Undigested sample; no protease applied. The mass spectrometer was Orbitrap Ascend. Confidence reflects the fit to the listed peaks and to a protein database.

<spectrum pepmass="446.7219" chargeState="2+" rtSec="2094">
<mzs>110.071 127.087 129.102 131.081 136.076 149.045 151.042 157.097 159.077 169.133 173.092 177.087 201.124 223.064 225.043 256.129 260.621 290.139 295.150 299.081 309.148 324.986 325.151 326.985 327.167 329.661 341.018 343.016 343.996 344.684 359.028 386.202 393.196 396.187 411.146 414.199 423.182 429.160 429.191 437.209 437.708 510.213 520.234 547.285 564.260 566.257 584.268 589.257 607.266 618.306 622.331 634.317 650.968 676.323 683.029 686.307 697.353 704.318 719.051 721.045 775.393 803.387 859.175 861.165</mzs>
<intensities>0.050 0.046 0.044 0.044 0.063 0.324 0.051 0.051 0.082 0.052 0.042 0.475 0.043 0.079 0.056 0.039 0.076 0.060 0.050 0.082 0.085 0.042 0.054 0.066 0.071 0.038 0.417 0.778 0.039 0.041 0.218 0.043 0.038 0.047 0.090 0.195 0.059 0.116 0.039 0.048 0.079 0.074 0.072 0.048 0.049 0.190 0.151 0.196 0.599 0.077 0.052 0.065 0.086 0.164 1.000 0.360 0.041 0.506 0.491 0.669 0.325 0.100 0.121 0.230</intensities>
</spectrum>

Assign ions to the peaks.
| m/z | ion |
|---|---|
| 110.071 | H immonium |
| 157.097 | a2+ |
| 393.196 | b8-H2O++ |
| 423.182 | int(PMHG) |
| 437.708 | prec-H2O++ |
| 510.213 | b5+ |
| 520.234 | int(PMHGP) |
| 589.257 | b6-H2O+ |
| 607.266 | b6+ |
| 676.323 | a7+ |
| 686.307 | b7-H2O+ |
| 704.318 | b7+ |
| 775.393 | a8+ |
| 803.387 | b8+ |

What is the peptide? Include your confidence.
  SPMHGPPVA 85%
  something unlisted 15%

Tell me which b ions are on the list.
b5, b6, b7 and b8.

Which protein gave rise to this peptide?
Actin-binding protein WASF3 (WASF3, Q9UPY6), residues 417 to 425.

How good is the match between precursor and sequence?
The error is +2.2 ppm, given a calculated m/z of 446.7209.

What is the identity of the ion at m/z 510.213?
m/z 510.213 represents b5+, namely the first 5 residues (SPMHG), charge 1+.